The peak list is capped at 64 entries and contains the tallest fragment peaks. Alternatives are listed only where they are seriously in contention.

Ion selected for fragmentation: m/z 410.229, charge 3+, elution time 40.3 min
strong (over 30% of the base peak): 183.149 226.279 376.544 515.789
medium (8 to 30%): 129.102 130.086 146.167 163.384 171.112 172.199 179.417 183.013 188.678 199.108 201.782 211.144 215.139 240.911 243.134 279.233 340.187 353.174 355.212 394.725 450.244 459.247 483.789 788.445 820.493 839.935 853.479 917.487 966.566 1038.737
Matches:
- TPLEALRPGM(ox)K	probable, 90%
Mods: oxidation on M10 | Chemical formula: C53H93N15O16S | Explained intensity: 44% | Backbone bonds with an ion: 4 of 10 | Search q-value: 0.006 | Protein: Ribosomal protein S1 homologue (S1, Q70DX8) | Protein's organism: Chlamydomonas reinhardtii | Residues whose order the peaks leave open: A5-K11
Identified fragments: y1-H2O = 129.102, y1-NH3 = 130.086, a2 = 171.112, b2 = 199.108, int(PLE) = 340.187, y10+++ = 376.544, y7++ = 394.725, y8-H2O++ = 450.244, y8++ = 459.247, y9-CH4SO++ = 483.789, y9++ = 515.789, y7 = 788.445, y8 = 917.487

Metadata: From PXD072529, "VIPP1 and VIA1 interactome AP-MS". Species in the dataset: Synechocystis sp. PCC 6803 and Chlamydomonas reinhardtii. Recorded for this sample: extract: co-immunoprecipitation eluate, in-gel trypsin digest. Digestion of the proteins employed trypsin. Tandem mass spectra were obtained by HCD.